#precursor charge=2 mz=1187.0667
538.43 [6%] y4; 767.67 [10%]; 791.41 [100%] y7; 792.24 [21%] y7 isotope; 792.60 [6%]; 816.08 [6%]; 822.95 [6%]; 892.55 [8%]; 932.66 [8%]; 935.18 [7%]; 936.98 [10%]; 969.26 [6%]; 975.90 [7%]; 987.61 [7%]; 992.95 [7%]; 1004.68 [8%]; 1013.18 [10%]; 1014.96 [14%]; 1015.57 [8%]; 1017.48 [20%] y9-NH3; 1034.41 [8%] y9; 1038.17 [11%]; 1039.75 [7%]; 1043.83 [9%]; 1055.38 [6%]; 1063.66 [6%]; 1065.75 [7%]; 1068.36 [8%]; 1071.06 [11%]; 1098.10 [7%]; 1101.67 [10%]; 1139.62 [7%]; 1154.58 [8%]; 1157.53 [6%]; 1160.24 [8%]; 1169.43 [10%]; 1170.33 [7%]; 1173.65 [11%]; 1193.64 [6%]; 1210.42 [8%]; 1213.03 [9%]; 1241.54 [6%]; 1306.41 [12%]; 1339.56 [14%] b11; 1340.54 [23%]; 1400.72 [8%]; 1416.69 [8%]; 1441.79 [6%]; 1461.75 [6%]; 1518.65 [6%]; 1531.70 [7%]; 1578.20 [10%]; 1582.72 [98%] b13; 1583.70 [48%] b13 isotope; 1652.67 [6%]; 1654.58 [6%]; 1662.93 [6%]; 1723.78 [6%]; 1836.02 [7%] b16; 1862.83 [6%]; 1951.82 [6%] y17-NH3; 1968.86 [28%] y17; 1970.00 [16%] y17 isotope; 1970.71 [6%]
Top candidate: LYKPSGWTQYDQDPGVYEVK (probable, 90%)
Modifications: none; Elemental formula: C110H157N25O34; Theoretical neutral mass: 2372.1325 Da; Precursor error: -5.7 ppm; Explained intensity: 47%; Neutral mass: 2372.119 Da

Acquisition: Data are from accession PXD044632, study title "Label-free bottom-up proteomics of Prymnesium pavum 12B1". The material is from Prymnesium parvum. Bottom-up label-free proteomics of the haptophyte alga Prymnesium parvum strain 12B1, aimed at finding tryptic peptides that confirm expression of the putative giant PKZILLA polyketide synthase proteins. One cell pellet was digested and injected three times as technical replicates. Experimental condition: strain: 12B1; material: lyophilized cell pellet; extract: tryptic peptides (urea/SDS lysate). The enzyme used for digestion was trypsin. Acquired on Orbitrap Fusion with CID. Fragment masses are of low resolution, good to about 0.5 m/z.